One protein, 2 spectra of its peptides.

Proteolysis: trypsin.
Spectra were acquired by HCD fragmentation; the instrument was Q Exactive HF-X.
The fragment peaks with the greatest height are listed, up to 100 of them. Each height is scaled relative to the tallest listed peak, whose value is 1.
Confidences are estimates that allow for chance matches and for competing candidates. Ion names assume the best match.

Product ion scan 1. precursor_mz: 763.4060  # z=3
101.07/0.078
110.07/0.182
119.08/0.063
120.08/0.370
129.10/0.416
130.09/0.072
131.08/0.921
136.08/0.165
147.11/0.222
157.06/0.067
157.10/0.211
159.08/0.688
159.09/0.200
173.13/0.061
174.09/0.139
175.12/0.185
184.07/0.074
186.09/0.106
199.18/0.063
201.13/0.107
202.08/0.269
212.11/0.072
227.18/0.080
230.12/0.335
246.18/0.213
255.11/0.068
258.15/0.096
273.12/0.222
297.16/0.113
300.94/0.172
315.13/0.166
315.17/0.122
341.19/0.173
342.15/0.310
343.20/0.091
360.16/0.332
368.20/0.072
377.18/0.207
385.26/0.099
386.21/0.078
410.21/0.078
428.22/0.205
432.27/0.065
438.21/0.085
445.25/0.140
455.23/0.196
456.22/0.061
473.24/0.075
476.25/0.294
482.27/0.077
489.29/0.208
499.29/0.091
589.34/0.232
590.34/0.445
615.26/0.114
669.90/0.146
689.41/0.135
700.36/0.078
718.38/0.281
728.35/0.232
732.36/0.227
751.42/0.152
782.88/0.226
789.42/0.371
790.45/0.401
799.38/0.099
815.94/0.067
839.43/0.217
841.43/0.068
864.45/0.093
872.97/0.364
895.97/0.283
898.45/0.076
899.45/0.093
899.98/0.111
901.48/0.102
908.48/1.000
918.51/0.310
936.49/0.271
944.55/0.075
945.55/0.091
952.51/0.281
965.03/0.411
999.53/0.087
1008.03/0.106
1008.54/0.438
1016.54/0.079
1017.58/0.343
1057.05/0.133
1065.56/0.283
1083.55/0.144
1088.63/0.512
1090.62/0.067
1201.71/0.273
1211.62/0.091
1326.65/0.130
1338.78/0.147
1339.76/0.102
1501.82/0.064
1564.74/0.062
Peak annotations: y1 at 147.11; y2 at 246.18; y3 at 432.27; y4 at 489.29; y5 at 590.34; y6 at 689.41; y7 at 790.45; y8 at 918.51; y9 at 1017.58; y10 at 1088.63; y11 at 1201.71; y12++ at 669.90; y13++ at 751.42; y14++ at 815.94; y15++ at 872.97; y16++ at 908.48; y17++ at 965.03; y18++ at 1008.54; y19++ at 1065.56; b2 at 159.08; b3 at 273.12; b4 at 360.16; b5 at 473.24; y1-H2O at 129.10; y1-NH3 at 130.09; y8-NH3 at 901.48; y15-NH3++ at 864.45; y19-NH3++ at 1057.05; b3-H2O at 255.11; b4-H2O at 342.15; b5-H2O at 455.23; b5-NH3 at 456.22; b16-NH3++ at 841.43; a2 at 131.08; a5 at 445.25; int SL-CO at 173.13; int NS-CO at 174.09; int NS-H2O at 184.07; int AN at 186.09; int SL at 201.13; int NS at 202.08; int QT-H2O at 212.11; int QT at 230.12; int NSL-H2O at 297.16; int ANE at 315.13; int NSL at 315.17; int LANE at 428.22; imm Q at 101.07; imm H at 110.07; imm Y at 136.08; imm W at 159.09
Top candidate: SANSLANEYHLAVQTVTGWVK (near certain, 99%)
Looks chimeric with: GVTQLIITHDQFFAEIVSDR (3+, m/z 763.74): b2 at 157.10; y1 at 175.12; b3 at 258.15; y3 at 377.18; b4 at 386.21; y4 at 476.25; b5 at 499.29; y5 at 589.34; y6 at 718.38; y7 at 789.42; y8 at 936.49; y9 at 1083.55; y10 at 1211.62; y11 at 1326.65

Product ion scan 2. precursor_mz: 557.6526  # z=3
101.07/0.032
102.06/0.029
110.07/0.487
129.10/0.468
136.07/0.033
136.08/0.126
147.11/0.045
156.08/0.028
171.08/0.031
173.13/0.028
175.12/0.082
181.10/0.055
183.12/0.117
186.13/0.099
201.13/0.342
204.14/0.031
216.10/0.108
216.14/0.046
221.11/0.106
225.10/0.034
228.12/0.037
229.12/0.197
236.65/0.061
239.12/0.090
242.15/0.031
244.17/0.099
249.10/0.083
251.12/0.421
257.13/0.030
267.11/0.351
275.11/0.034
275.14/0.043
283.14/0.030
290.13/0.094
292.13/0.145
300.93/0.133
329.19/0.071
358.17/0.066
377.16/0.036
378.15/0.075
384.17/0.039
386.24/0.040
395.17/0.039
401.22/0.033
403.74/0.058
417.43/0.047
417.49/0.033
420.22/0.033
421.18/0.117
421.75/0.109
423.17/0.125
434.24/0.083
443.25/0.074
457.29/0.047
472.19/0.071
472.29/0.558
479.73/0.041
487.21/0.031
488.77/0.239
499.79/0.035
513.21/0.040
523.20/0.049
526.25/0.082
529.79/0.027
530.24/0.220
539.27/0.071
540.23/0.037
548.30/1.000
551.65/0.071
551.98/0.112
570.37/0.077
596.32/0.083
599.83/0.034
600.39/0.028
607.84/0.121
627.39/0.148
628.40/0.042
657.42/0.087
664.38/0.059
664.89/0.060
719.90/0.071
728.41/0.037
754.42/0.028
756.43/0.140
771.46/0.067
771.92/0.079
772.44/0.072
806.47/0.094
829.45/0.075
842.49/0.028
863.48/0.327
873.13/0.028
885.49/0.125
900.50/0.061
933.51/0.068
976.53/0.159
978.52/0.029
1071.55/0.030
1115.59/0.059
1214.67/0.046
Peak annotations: y1 at 175.12; y4 at 472.29; y4++ at 236.65; y5 at 600.39; y6 at 657.42; y7 at 771.46; y7++ at 386.24; y8 at 842.49; y8++ at 421.75; y10++ at 529.79; y11 at 1115.59; y12 at 1214.67; y12++ at 607.84; y13++ at 664.38; y14++ at 728.41; y15++ at 771.92; b2 at 216.14; b4 at 457.29; b8 at 829.45; b9 at 900.50; b11 at 1071.55; y14-NH3++ at 719.90; prec-H2O+++ at 551.65; prec-NH3+++ at 551.98; imm Q at 101.07; y13++ isotope at 664.89
Top candidate: KSQIVGTDANGKPVTR (near certain, 99%)

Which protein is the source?
Transposase (KIJ12_07170, A0A9Q3SZI7, Leuconostoc gasicomitatum).

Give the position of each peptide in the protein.
SANSLANEYHLAVQTVTGWVK (23-43), KSQIVGTDANGKPVTR (44-59).

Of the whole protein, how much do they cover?
45% of the sequence (37 out of 83 residues).